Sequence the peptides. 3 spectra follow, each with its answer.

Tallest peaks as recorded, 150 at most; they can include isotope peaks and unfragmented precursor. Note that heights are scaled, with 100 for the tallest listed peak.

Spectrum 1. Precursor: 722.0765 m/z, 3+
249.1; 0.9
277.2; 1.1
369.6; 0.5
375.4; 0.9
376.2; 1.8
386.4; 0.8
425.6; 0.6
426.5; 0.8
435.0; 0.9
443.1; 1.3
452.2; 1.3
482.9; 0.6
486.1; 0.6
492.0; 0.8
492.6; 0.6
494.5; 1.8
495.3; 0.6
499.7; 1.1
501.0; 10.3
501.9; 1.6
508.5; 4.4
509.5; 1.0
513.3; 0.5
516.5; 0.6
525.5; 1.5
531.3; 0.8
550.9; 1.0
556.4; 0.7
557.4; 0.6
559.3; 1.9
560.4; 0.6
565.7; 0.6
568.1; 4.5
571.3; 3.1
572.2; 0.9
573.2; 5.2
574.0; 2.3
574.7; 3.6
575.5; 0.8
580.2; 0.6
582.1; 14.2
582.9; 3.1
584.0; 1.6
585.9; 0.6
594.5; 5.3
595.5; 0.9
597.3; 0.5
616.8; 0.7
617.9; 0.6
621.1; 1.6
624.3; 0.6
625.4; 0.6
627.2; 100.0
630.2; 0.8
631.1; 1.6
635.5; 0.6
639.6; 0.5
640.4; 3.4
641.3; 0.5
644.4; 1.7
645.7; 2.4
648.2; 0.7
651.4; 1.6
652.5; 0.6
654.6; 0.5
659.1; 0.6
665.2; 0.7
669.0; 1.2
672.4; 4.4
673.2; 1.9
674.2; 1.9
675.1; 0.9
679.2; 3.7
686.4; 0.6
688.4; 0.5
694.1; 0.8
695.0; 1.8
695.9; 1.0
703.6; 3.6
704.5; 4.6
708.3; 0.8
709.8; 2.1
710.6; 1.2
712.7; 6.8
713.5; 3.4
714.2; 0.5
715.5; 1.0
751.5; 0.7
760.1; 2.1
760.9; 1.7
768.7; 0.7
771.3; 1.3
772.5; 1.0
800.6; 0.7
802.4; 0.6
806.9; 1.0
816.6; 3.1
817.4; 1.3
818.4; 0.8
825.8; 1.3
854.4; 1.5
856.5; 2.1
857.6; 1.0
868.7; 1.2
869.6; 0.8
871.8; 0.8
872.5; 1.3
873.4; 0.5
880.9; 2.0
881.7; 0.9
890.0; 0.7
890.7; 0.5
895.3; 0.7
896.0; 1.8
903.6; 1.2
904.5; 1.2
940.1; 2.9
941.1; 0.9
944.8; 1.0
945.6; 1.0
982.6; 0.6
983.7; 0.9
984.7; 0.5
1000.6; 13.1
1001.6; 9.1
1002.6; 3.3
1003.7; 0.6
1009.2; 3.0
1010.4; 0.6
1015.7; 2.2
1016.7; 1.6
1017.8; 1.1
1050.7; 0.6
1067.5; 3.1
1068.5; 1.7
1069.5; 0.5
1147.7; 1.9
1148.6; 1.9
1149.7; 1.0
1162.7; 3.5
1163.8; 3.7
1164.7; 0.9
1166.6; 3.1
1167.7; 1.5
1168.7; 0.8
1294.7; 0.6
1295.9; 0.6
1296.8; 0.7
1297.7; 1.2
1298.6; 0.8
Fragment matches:
  501.0 y9^2+
  508.5 b8^2+
  582.1 b9^2+
  704.5 y12^2+
  760.1 b13^2+
  1000.6 y9
  1001.6 y9 M+1
  1015.7 b8
  1016.7 b8 M+1
  1162.7 b9
Sequences that fit:
* RKQQTLLFFPSTALQQQK isolated at M+2	near certain
Source protein: Uncharacterized protein (CHLRE_17g712300v5, A0A2K3CPR2)
Precursor neutral mass: 2163.208 Da (M+2 peak)
Order not shown by the fragments: R1-L6, L7-F8, P10-A13, L14-K18

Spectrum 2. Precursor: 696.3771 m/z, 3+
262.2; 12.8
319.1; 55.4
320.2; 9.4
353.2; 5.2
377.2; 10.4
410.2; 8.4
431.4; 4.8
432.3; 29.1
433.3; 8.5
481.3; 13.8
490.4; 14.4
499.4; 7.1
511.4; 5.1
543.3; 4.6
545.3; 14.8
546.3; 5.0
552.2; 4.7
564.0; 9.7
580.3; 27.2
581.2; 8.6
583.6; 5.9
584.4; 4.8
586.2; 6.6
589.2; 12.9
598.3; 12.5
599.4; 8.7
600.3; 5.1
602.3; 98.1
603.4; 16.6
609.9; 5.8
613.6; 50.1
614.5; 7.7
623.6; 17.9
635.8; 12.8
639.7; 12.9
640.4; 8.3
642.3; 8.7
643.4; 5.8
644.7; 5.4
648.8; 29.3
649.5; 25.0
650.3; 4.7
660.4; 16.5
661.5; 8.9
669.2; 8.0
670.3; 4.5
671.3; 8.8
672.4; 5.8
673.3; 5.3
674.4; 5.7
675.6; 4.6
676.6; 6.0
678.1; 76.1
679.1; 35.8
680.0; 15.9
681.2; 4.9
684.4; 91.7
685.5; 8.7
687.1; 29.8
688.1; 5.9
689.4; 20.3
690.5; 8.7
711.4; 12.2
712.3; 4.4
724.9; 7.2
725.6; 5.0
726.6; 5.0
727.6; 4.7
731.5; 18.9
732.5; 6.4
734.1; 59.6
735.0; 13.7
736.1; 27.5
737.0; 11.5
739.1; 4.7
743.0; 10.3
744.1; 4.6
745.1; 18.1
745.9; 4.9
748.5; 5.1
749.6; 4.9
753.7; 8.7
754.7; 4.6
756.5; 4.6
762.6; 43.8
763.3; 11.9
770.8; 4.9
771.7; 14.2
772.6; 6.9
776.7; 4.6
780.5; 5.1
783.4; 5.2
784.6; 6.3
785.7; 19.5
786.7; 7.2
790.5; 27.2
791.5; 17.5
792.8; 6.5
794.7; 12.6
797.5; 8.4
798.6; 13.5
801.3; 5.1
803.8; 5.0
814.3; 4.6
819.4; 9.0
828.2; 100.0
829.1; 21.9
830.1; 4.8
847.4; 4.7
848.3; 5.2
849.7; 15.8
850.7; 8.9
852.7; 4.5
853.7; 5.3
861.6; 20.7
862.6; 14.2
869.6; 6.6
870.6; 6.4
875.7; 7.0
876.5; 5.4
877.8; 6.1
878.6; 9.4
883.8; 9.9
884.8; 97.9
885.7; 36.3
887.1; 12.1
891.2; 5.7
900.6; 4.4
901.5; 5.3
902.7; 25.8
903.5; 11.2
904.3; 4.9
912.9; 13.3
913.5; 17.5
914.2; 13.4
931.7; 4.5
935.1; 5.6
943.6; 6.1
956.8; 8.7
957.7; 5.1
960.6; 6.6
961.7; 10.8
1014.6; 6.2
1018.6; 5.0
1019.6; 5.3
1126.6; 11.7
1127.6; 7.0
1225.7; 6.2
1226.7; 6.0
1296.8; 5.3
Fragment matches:
  262.2 y2
  319.1 y3
  353.2 b4-H2O
  410.2 b5-H2O
  432.3 y4
  433.3 y4 M+1
  499.4 b6
  545.3 y5 or y11^2+
  564.0 b12^2+
  580.3 b7-H2O
  581.2 b7-H2O M+1
  598.3 b7
  602.3 y6
  603.4 y6 M+1
  613.6 b13^2+
  648.8 b14^2+
  689.4 y7
  690.5 y7 M+1
  711.4 b8
  712.3 b8 M+1
  734.1 b16-H2O^2+
  743.0 b16^2+
  745.1 y15^2+
  762.6 b17-H2O^2+
  771.7 b17^2+
  780.5 b9-H2O
  790.5 y8
  791.5 y8 M+1
  794.7 y16^2+
  828.2 b18^2+
  861.6 y9
  862.6 y9 M+1
  869.6 b10
  884.8 b19^2+
  887.1 y19^2+
  913.5 b20^2+
  956.8 b21^2+
  960.6 y10
  1126.6 b12
  1127.6 b12 M+1
  1225.7 b13
  1226.7 b13 M+1
  1296.8 b14
Sequences that fit:
* EALGGAVLSAEQVATSGLLGSR isolated at M+1	near certain
Source protein: Uncharacterized protein (CHLRE_06g280050v5, A0A2K3DPK1)
Precursor neutral mass: 2086.109 Da (M+1 peak)
Order not shown by the fragments: E1-L3, G4-A6, S9-A10, E11-Q12

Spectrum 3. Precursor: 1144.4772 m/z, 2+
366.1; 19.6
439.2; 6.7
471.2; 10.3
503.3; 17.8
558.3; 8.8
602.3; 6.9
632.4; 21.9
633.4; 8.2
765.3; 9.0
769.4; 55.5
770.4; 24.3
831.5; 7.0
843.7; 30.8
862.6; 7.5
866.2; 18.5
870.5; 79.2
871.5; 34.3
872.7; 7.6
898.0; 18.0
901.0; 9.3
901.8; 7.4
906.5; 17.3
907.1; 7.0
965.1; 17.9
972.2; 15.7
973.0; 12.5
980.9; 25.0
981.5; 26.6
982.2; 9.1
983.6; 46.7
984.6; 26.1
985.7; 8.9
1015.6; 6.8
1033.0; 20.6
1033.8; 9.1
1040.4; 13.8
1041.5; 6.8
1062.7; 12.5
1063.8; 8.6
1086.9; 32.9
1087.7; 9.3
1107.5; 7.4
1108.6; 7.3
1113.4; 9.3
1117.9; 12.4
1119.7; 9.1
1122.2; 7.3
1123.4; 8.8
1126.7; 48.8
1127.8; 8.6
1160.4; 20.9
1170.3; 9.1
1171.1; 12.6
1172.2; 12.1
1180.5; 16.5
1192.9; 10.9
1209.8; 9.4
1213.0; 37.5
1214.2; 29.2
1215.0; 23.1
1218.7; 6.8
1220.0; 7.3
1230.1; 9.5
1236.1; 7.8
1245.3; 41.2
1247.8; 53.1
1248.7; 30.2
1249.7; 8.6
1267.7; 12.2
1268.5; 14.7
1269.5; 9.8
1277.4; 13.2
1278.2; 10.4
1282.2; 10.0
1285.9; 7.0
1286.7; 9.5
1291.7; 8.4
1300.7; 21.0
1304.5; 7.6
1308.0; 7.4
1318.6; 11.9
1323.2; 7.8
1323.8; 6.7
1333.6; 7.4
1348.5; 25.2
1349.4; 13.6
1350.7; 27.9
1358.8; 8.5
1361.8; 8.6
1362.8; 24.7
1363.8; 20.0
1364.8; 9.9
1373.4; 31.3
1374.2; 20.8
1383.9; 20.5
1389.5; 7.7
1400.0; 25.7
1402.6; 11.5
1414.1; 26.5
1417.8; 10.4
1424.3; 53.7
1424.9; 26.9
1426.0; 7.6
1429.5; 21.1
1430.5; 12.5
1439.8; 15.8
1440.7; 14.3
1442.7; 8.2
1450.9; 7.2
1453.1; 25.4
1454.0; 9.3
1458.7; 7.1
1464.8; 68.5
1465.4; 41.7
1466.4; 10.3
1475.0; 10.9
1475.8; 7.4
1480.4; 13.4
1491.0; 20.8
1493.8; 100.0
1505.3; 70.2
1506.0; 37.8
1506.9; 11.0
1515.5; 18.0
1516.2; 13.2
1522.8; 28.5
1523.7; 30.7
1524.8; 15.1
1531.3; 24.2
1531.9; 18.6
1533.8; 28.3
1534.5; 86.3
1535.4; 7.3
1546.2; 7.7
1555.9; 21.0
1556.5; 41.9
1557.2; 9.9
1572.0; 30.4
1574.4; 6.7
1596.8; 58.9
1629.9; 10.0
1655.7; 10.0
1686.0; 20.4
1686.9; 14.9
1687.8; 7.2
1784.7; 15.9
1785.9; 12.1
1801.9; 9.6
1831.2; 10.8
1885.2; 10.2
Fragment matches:
  503.3 y5
  602.3 b4
  632.4 y6
  633.4 y6 M+1
  765.3 b5
  769.4 y7
  770.4 y7 M+1
  843.7 y14^2+
  870.5 y8
  871.5 y8 M+1
  901.0 y15^2+
  983.6 y9
  984.6 y9 M+1
  1040.4 b7
  1041.5 b7 M+1
  1062.7 y17^2+
  1113.4 a8
  1123.4 b8-H2O
  1247.8 y11
  1248.7 y11 M+1
  1304.5 b9
  1362.8 y12
  1363.8 y12 M+1
  1389.5 a10
  1522.8 y13
  1523.7 y13 M+1
  1655.7 b12
  1686.0 y14
  1686.9 y14 M+1
  1784.7 b13
  1785.9 b13 M+1
Sequences that fit:
* YYC[Carbamidomethyl]DYC[Carbamidomethyl]DTYLTHESAAVR isolated at M+1	near certain
Source protein: U1 small nuclear ribonucleoprotein C (CHLRE_09g401300v5, A0A2K3DCT7)
Precursor neutral mass: 2286.940 Da (M+1 peak)
Order not shown by the fragments: Y2-C3, T8-Y9, S14-R18

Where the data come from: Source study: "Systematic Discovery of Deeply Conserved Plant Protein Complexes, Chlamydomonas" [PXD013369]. Sampled organism(s): Chlamydomonas reinhardtii. Co-fractionation mass spectrometry (CF-MS) of Chlamydomonas reinhardtii native protein extracts, used to find conserved plant protein complexes. Whole-organism extract of strain UTEX 90 was separated by size exclusion and by ion exchange chromatography. An attempted nuclear extract of the cell-wall-less strain UTEX 2337 was separated by size exclusion. Each fraction was analysed by LC-MS/MS. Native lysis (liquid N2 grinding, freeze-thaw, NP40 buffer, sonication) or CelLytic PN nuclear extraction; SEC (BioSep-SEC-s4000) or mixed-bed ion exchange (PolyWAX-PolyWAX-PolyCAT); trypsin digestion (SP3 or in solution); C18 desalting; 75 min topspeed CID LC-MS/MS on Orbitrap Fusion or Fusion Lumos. The sample: run type: fraction series; strain: UTEX 2337 (cell wall-less); material: whole cells; extract: nuclear extract (CelLytic PN kit); method: size exclusion fractionation (BioSep-SEC-s4000), Orbitrap Fusion; fraction: 27. Protein cleavage by trypsin. Fragment masses are of low resolution, good to about 0.5 m/z.